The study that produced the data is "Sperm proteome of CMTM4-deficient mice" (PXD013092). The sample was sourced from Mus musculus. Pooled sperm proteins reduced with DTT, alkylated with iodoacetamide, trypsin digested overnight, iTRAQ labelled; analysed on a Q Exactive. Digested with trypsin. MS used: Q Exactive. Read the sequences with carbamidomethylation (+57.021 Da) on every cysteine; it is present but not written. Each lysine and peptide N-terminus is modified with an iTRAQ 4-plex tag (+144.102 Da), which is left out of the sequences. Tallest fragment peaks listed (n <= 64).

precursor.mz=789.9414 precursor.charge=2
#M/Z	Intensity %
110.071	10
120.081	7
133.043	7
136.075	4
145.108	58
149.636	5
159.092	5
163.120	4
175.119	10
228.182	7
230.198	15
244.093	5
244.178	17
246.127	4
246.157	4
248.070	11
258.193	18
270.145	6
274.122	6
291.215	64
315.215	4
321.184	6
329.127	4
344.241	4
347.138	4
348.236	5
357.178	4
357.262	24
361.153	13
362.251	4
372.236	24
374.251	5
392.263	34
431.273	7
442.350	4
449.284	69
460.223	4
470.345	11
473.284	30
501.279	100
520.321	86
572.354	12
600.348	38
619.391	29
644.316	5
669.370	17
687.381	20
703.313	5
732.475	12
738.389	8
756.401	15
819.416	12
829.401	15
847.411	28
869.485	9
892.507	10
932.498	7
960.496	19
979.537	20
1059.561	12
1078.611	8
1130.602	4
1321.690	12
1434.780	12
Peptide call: LGGEVSCLVAGTK (confidence 0.99)
Mods: only the fixed ones
Theoretical neutral mass: 1577.8691 Da
Backbone bonds with an ion: 12 of 12
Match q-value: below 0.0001
From protein: Electron transfer flavoprotein subunit alpha, mitochondrial (Etfa, Q99LC5)
Protein's organism: Mus musculus
Measured neutral mass: 1577.868 Da
Order not fixed by the main ion series: none
Peak assignments: {"imm. C(cam)": 133.043, "whole tag": 145.108, "a1": 230.198, "int. GGE": 244.093, "int. CL-CO": 246.127, "int. SC": 248.070, "b1": 258.193, "int. CL": 274.122, "y1": 291.215, "b2": 315.215, "int. VSC-H2O": 329.127, "a3": 344.241, "int. VSC": 347.138, "int. SCL": 361.153, "b3": 372.236, "y2-H2O": 374.251, "y2": 392.263, "y3-H2O": 431.273, "y3": 449.284, "int. VSCL": 460.223, "a4": 473.284, "b4": 501.279, "y4": 520.321, "a5": 572.354, "b5": 600.348, "y5": 619.391, "b6-H2O": 669.370, "b6": 687.381, "y6": 732.475, "a7": 819.416, "b7-H2O": 829.401, "b7": 847.411, "y7": 892.507, "a8": 932.498, "b8": 960.496, "y8": 979.537, "b9": 1059.561, "y9": 1078.611, "b10": 1130.602, "y12": 1321.690}